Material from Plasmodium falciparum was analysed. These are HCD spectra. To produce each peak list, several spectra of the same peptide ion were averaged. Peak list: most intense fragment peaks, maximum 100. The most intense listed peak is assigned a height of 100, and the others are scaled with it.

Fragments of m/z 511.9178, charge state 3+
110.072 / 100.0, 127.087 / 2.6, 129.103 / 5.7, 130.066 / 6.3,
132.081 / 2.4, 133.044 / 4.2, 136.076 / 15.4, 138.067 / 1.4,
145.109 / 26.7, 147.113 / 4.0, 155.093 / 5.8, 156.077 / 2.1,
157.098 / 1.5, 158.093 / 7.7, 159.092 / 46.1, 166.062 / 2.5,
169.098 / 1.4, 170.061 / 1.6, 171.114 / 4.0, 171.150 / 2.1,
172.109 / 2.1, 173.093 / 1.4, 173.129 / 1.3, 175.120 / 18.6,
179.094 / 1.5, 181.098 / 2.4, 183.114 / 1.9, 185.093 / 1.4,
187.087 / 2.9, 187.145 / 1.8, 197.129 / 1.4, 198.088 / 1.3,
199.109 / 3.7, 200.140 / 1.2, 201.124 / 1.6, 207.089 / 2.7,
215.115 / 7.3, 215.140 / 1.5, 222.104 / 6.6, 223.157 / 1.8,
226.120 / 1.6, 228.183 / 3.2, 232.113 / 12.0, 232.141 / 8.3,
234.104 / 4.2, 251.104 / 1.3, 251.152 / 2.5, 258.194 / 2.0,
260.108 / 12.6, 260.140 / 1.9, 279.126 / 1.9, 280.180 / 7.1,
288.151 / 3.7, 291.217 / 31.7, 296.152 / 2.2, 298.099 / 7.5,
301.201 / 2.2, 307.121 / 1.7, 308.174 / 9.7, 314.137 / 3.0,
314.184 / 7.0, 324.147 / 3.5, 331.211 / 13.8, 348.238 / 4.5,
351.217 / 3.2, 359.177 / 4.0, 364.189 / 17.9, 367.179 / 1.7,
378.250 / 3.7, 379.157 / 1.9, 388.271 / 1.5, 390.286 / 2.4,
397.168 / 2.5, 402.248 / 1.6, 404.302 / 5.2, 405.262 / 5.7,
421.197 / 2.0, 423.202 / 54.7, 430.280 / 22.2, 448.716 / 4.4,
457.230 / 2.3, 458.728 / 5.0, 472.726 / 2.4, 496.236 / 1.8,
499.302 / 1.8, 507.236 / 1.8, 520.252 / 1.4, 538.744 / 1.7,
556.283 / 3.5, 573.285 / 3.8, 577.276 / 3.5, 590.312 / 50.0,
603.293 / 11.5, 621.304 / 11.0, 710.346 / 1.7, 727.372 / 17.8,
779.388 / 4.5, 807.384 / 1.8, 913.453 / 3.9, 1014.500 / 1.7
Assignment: [iTRAQ4plex]-YDPTWHC[Carbamidomethyl]VVGR (0.99)
Elemental formula: C66[13C]3H100N19[15N]O18S
Calculated mass: 1532.7316 Da
Intensity explained: 77%
Backbone bonds with an ion: 10 of 10
Labelled peaks: 175.120 y1; 232.141 y2; 331.211 y3; 430.280 y4; 590.312 y5; 727.372 y6; 364.189 y6++; 913.453 y7; 457.230 y7++; 1014.500 y8; 556.283 y9++; 308.174 b1; 423.202 b2; 520.252 b3; 621.304 b4; 807.384 b5; 472.726 b6++; 158.093 y1-NH3; 215.115 y2-NH3; 314.184 y3-NH3; 573.285 y5-NH3; 710.346 y6-NH3; 448.716 y7-NH3++; 603.293 b4-H2O; 280.180 a1; 779.388 a5; 129.103 VG-CO internal; 157.098 VG internal; 171.114 PT-CO internal; 181.098 PT-H2O internal; 199.109 PT internal; 232.113 C[Carbamidomethyl]V-CO internal; 260.108 C[Carbamidomethyl]V internal; 296.152 WH-CO internal; 298.099 HC[Carbamidomethyl] internal; 314.137 DPT internal; 324.147 WH internal; 359.177 C[Carbamidomethyl]VV internal; 397.168 HC[Carbamidomethyl]V internal; 496.236 HC[Carbamidomethyl]VV internal; 110.072 imm. H; 133.044 imm. C(cam); 136.076 imm. Y; 159.092 imm. W; 145.109 cleaved tag